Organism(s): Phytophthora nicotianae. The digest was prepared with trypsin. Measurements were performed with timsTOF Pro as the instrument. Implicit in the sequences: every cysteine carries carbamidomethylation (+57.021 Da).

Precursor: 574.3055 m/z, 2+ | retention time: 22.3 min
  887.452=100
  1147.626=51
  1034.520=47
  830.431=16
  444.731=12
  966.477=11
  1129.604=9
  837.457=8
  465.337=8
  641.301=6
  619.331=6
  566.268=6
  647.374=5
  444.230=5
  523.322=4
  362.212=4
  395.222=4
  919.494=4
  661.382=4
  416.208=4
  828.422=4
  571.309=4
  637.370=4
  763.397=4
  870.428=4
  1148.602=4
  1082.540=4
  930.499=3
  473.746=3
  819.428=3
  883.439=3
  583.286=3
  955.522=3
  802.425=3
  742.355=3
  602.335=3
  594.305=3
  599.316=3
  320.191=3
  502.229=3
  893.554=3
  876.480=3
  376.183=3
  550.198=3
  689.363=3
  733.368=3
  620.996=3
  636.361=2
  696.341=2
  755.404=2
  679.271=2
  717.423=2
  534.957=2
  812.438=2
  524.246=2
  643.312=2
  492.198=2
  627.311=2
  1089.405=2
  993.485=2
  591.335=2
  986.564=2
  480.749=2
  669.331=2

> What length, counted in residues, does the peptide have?
Number of residues: 10.

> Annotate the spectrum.
y8++ 444.230
y5 619.331
b6-NH3 641.301
y7 830.431
y8-NH3 870.428
y8 887.452
y9 1034.520

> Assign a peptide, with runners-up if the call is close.
IFGPNELETK (confidence 99%)

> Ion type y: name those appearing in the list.
y5, y7, y8 and y9.